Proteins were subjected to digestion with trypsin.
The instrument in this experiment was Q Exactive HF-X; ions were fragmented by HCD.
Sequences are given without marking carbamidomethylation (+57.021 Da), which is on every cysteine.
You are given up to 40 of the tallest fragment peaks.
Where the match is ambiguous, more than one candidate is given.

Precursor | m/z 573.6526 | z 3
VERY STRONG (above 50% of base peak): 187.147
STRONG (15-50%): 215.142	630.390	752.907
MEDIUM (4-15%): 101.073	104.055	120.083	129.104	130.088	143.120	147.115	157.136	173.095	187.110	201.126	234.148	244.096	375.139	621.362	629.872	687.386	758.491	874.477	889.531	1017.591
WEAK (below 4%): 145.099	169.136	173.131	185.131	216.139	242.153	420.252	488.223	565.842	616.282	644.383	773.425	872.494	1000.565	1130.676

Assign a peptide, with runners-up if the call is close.
* TLMDQLQMKPLSVSK (confidence 99%)

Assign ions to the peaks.
| m/z | ion |
|---|---|
| 187.15 | a2+ |
| 752.91 | y13++ |
| 215.14 | b2+ |
| 630.39 | y6+ |
| 129.10 | y1-H2O+ |
| 101.07 | imm Q |
| 687.39 | y12++ |
| 234.15 | y2+ |
| 375.14 | internal MDQ |
| 889.53 | y8+ |
| 147.12 | y1+ |
| 1017.59 | y9+ |
| 629.87 | y11++ |
| 244.10 | internal DQ |
| 758.49 | y7+ |
| 621.36 | y11-NH3++ |
| 187.11 | internal SV |
| 201.13 | internal LS |
| 104.06 | imm M |
| 130.09 | y1-NH3+ |
| 488.22 | internal LMDQ |
| 173.13 | internal LS-CO |
| 420.25 | y4+ |
| 565.84 | y10++ |
| 216.14 | y2-H2O+ |
| 242.15 | internal QL |
| 1130.68 | y10+ |
| 1000.57 | y9-NH3+ |

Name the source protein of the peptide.
Thioesterase (CNY62_08680, A0A291C1C5, Brochothrix thermosphacta), residues 4 to 18; it is shared, with other genes numbering 1.